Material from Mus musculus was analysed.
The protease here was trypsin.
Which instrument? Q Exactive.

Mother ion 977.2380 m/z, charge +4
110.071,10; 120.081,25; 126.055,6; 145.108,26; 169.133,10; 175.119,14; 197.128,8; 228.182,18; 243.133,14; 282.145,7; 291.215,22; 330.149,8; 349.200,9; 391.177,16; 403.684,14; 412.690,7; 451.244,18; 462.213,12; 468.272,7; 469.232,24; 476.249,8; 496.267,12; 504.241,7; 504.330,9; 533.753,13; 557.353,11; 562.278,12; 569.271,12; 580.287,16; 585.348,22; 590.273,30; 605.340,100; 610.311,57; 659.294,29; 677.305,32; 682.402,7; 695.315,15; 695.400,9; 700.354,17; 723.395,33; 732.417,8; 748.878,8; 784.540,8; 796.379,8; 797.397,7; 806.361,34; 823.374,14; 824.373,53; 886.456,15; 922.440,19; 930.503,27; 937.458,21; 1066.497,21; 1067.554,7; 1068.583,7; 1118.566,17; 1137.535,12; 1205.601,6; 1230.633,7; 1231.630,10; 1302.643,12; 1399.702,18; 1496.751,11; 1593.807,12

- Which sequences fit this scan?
  (+144.10)-MDAQSFLEAAASTNFPTNK(+144.10)PPPPSPVVQDEC(+57.02)K(+144.10)
Estimated confidence: 99%

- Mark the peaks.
  120.081: imm(F) | 145.108: cleaved tag | 169.133: internal PV-CO | 197.128: internal PV | 243.133: internal LE | 282.145: internal PPS | 291.215: y1+ | 391.177: b2+ | 451.244: y2+ | 462.213: b3+ | 476.249: internal QSFL | 562.278: y3-H2O+ | 580.287: y3+ | 585.348: internal PTNK(+144.10) | 590.273: b4+ | 659.294: b5-H2O+ | 677.305: b5+ | 682.402: internal PTNK(+144.10)P | 695.315: y4+ | 700.354: y11++ | 748.878: y12++ | 796.379: a6+ | 806.361: b6-H2O+ | 823.374: y5+ | 824.373: b6+ | 922.440: y6+ | 937.458: b7+ | 1066.497: b8+ | 1118.566: y8+ | 1137.535: b9+ | 1205.601: y9+ | 1302.643: y10+ | 1399.702: y11+ | 1496.751: y12+ | 1593.807: y13+